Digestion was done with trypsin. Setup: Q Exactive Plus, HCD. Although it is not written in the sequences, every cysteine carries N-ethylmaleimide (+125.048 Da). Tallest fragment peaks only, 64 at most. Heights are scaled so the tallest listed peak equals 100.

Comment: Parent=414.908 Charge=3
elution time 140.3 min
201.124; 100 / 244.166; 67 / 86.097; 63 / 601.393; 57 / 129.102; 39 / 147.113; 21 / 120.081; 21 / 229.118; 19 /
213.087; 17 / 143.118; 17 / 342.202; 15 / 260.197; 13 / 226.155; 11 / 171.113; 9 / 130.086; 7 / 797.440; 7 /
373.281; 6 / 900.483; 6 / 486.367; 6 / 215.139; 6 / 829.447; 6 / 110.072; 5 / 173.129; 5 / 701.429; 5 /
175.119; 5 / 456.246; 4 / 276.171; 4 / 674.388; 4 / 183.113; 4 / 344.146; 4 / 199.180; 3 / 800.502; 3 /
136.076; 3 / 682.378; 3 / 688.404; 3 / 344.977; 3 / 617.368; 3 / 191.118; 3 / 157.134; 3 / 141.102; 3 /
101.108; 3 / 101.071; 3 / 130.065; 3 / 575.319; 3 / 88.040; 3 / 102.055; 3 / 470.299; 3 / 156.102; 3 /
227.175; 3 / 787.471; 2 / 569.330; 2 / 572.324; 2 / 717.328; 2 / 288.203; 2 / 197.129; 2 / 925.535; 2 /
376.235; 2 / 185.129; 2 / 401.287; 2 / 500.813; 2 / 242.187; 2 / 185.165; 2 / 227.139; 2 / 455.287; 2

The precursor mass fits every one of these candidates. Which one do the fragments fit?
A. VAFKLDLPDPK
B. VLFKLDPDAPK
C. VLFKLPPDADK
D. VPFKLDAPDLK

A; VAFKLDLPDPK.

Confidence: high
Peak assignments: y1 at 147.113, y2 at 244.166, y4 at 456.246, y5 at 569.330, y7 at 797.440, y8 at 925.535, y10++ at 572.324, b2 at 171.113, b6 at 674.388, b7 at 787.471, y1-H2O at 129.102, y1-NH3 at 130.086, y2-H2O at 226.155, y2-NH3 at 227.139, a2 at 143.118, internal LDL at 342.202, internal KLDL at 470.299, Imm-L/I at 86.097, Imm-D at 88.040, Imm-K at 101.108, Imm-F at 120.081